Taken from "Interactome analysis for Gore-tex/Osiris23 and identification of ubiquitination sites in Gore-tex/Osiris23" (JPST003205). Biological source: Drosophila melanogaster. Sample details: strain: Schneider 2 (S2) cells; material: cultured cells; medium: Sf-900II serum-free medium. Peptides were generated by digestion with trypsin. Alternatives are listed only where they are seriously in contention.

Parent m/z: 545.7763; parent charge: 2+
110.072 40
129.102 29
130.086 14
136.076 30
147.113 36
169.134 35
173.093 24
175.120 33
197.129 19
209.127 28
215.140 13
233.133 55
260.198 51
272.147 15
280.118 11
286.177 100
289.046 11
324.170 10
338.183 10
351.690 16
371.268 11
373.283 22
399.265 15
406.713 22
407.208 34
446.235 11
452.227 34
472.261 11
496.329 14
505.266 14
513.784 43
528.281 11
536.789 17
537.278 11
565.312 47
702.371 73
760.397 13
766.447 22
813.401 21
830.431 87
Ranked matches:
  M(ox)IQHLNYR	99%
Monoisotopic mass: 1089.5389 Da | Precursor mass error: -0.8 ppm | Bond coverage: 7 of 7 | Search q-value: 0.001 | From protein: Small nuclear ribonucleoprotein-associated protein B (SmB, Q05856) | Protein positions: 9-16 | Observed mass: 1089.538 Da
Assigned peaks: y6 = 830.431 | y5 = 702.371 | a2 = 233.133 | y4 = 565.312 | H immonium = 110.072 | y6-NH3²⁺ = 407.208 | y3 = 452.227 | y1 = 175.120 | Y immonium = 136.076 | y6-NH3 = 813.401 | b2-CH4SO = 197.129 | y5²⁺ = 351.690 | y7²⁺ = 472.261 | y2 = 338.183